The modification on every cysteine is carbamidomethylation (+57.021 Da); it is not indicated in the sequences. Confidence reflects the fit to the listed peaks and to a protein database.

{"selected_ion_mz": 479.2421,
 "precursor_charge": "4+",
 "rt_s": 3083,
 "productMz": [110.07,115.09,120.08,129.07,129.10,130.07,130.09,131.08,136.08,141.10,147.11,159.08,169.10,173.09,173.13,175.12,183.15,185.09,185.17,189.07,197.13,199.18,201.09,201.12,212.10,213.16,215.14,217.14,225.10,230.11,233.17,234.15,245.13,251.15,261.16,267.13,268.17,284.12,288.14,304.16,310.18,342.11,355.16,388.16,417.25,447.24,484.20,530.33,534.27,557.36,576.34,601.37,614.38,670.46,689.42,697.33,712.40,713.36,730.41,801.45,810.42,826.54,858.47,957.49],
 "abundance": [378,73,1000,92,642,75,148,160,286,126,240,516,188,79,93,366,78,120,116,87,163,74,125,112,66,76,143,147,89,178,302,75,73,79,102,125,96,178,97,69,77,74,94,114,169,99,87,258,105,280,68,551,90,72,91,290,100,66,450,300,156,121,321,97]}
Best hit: TKPADAEMLFIYSHYK
Reliability: 0.99
Next best: -
Modifications: none
Chemical formula: C89H132N20O25S
Theoretical neutral mass: 1912.9393 Da
Mass error: -0.0 ppm
Explained intensity: 36%
Cleavages seen: 8 of 15
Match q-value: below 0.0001
Protein match: Acyl-CoA-binding protein (DBI, Q8WN94)
Protein positions: 18-33
Precursor neutral mass: 1912.939 Da
Fragment matches: immonium H 110.07, immonium F 120.08, y1-H2O 129.10, y1-NH3 130.09, immonium Y 136.08, y1 147.11, PAD internal 284.12, y2 310.18, PADA internal 355.16, YSH internal 388.16, y3 447.24, PADAE internal 484.20, y4 534.27, y5 697.33, b7 713.36, y6 810.42, y7 957.49

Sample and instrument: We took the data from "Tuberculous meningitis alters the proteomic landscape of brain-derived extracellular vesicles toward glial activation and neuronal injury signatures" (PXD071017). The analysed material came from Oryctolagus cuniculus. Recorded for this sample: material: brain-derived extracellular vesicles. Protease used: trypsin. Recorded on Orbitrap Exploris 240.